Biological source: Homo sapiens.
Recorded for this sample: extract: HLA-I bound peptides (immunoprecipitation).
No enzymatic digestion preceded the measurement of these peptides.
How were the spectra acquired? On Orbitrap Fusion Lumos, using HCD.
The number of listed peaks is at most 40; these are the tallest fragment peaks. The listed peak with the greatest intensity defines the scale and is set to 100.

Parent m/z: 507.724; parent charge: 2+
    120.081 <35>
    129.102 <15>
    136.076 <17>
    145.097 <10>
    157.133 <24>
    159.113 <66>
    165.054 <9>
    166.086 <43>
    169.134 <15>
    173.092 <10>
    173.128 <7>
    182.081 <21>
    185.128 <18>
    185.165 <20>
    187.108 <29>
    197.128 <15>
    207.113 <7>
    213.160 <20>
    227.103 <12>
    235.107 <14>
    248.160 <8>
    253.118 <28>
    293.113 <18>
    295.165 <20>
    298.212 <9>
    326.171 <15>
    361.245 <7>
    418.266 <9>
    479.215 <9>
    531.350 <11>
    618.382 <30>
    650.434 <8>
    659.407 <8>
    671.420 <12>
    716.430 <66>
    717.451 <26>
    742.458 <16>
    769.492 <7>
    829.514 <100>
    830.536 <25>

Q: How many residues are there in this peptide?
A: A total of 9 residues.

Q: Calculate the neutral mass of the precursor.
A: 1013.433 Da, which is the difference m/z − 1.00728 multiplied by 2.

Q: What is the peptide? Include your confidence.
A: {"TAFSEPESF": 0.99}

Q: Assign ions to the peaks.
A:
120.081,imm. F
145.097,a2
166.086,y1
173.092,b2
235.107,y2-H2O
253.118,y2
479.215,y4

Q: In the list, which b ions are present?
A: b2.